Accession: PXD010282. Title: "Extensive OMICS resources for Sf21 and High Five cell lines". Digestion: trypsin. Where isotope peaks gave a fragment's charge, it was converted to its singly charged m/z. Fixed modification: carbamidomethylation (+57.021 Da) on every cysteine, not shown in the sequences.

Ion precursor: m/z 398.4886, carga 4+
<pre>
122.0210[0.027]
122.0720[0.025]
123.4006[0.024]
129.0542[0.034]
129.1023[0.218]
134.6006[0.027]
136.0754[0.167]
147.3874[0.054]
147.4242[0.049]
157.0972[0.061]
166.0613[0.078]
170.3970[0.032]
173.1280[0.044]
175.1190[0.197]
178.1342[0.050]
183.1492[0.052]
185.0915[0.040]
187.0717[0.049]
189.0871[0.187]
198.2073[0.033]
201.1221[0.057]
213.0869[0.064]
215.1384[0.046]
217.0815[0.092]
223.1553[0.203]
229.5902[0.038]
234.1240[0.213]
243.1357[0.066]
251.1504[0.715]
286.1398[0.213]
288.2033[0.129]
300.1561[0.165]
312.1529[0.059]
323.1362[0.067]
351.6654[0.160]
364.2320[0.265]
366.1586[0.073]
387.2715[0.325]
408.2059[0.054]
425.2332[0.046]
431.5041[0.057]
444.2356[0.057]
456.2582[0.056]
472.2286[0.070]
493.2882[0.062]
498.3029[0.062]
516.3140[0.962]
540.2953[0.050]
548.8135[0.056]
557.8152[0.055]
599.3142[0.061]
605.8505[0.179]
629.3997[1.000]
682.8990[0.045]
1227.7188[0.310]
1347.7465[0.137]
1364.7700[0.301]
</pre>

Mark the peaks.
* 175.1190 = y1
* 215.1384 = internal LE-CO
* 223.1553 = internal LH-CO
* 243.1357 = internal LE
* 251.1504 = internal LH
* 288.2033 = y2
* 364.2320 = b3
* 387.2715 = y3
* 493.2882 = y8²⁺
* 498.3029 = y4-H2O
* 516.3140 = y4
* 548.8135 = y9-H2O²⁺
* 557.8152 = y9²⁺
* 605.8505 = y10-NH3²⁺
* 629.3997 = y5
* 1227.7188 = y10
* 1347.7465 = y11-NH3
* 1364.7700 = y11

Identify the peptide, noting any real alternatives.
ILHLENNKLEVLR (99%)

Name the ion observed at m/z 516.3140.
m/z 516.3140: y4, the last 4 residues (EVLR), charge 1+.

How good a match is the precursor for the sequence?
The m/z should be 398.4886 in theory, so the error is 0.0 ppm.

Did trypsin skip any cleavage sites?
Cleavage was missed after K8, for a total of 1.